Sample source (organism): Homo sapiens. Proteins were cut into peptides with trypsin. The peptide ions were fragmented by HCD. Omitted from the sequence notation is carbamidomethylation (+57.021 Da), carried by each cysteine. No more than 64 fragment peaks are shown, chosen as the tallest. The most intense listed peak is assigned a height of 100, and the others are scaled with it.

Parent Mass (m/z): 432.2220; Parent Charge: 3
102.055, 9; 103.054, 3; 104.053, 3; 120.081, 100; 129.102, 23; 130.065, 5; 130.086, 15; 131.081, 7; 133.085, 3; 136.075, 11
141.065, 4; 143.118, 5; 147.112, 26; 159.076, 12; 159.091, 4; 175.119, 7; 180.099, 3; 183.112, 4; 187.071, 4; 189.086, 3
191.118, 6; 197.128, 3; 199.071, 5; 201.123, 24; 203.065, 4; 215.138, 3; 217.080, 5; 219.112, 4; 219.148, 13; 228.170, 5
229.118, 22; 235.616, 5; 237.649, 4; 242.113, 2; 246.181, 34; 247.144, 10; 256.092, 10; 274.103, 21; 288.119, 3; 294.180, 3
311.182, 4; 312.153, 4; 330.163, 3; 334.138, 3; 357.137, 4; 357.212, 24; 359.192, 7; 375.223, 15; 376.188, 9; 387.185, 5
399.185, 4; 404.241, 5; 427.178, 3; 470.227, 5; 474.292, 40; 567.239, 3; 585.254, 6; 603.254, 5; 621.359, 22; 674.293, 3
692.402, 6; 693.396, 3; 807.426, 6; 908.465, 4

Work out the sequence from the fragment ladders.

A neutral mass of 1293.644 Da follows from the precursor at m/z 432.2220 with charge 3+.

y series from the C-terminal end, starting value H2O + H+ (19.018):
y1 147.112: +128.094 = K
y2 246.181: +99.069 = V
y3 375.223: +129.042 = E
y4 474.292: +99.069 = V
y5 621.359: +147.067 = F
y6 692.402: +71.043 = A
y7 807.426: +115.024 = D
y8 908.465: +101.039 = T
Intact peptide (MH+) less the final y ion: 386.19 = unidentified residues

From a start of one proton (1.007), the b ions read from the N-terminal end:
b2 159.076: +158.069 = a gap, perhaps A + S, or G + T
b3 274.103: +115.027 = D
b4 387.185: +113.082 = L/I
b6 603.254: +216.069 = a gap, perhaps D + T, or E + S
b7 674.293: +71.039 = A

Together the steps give (158.069 Da)DLTDAFVEVK, with each open stretch written as its mass. Mass does not tell L from I, so L stands for either.

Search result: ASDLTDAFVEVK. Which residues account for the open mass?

158.069 = AS (calculated 158.069)
Whole peptide: calculated 1293.645 Da, measured 1293.644.

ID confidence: 99%
Annotation: 147.112 y1 | 246.181 y2 | 375.223 y3 | 474.292 y4 | 237.649 y4²⁺ | 621.359 y5 | 311.182 y5²⁺ | 692.402 y6 | 807.426 y7 | 908.465 y8 | 159.076 b2 | 274.103 b3 | 387.185 b4 | 603.254 b6 | 674.293 b7 | 129.102 y1-H2O | 130.086 y1-NH3 | 228.170 y2-H2O | 357.212 y3-H2O | 141.065 b2-H2O | 256.092 b3-H2O | 470.227 b5-H2O | 585.254 b6-H2O | 131.081 a2 | 359.192 a4 | 187.071 int DA | 189.086 int TD-CO | 191.118 int AF-CO | 197.128 int LT-H2O | 199.071 int TD-H2O | 201.123 int DL-CO | 203.065 int SD | 215.138 int LT | 217.080 int TD | 219.112 int AF | 219.148 int FV-CO | 229.118 int DL | 247.144 int FV | 288.119 int TDA | 312.153 int DLT-H2O | 330.163 int DLT | 334.138 int DAF | 376.188 int FVE | 102.055 Imm-E | 120.081 Imm-F